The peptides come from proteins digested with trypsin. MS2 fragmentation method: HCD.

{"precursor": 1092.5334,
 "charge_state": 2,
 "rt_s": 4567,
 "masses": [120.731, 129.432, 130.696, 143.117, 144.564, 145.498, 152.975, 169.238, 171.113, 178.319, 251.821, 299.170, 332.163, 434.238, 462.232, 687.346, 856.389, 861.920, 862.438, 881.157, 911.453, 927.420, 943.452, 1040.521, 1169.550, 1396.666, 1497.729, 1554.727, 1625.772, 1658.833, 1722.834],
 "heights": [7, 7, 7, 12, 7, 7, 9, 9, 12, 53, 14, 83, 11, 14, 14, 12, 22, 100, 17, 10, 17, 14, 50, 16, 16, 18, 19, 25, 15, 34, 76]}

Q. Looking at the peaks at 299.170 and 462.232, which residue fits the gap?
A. The two peaks differ by 163.062; this matches tyrosine (Y), residue mass 163.063.

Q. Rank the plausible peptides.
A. GLQYPAGTNLELAAEM[Oxidation]FSQK 99%

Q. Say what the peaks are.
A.
m/z 856.389: y7
m/z 927.420: y8 +A
m/z 1040.521: y9 +L
m/z 1169.550: y10 +E
m/z 1396.666: y12 +NL
m/z 1497.729: y13 +T
m/z 1554.727: y14 +G
m/z 1625.772: y15 +A
m/z 1722.834: y16 +P
m/z 861.920: y16^2
m/z 943.452: y17^2 +Y
m/z 171.113: b2 +GL
m/z 299.170: b3 +Q
m/z 462.232: b4 +Y
m/z 687.346: b7 +PAG
m/z 1658.833: y16-CH4SO
m/z 911.453: y17-CH4SO^2
m/z 143.117: a2
m/z 434.238: a4

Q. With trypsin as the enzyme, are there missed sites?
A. Zero.